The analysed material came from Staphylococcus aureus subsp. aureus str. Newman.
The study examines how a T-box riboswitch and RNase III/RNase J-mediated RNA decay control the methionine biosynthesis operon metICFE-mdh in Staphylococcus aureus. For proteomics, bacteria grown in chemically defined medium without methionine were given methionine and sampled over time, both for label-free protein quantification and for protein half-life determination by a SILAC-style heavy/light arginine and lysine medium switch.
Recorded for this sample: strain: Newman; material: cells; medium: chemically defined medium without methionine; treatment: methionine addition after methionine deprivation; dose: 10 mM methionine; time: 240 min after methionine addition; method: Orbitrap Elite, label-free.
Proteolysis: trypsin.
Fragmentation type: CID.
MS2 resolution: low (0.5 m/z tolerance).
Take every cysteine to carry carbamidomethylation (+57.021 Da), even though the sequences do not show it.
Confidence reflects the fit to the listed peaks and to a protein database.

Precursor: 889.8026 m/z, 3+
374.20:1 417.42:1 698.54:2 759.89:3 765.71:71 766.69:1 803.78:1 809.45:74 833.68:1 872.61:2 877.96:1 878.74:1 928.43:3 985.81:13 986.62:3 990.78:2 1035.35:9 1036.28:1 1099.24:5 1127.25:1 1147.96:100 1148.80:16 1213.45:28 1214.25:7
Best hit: LEMPQVDEAELLEGLKQLVDIER 45%; else LEMPQVDEAELLEGLKQLVDLER 45%
I/L variants: identical fragment masses.
Observed mass: 2666.386 Da
Peak assignments (first sequence):
698.54: b6
765.71: y20³⁺
809.45: y21³⁺
872.61: y7
928.43: y16²⁺
985.81: y17²⁺
1035.35: y18²⁺
1099.24: y19²⁺
1147.96: y20²⁺
1213.45: y21²⁺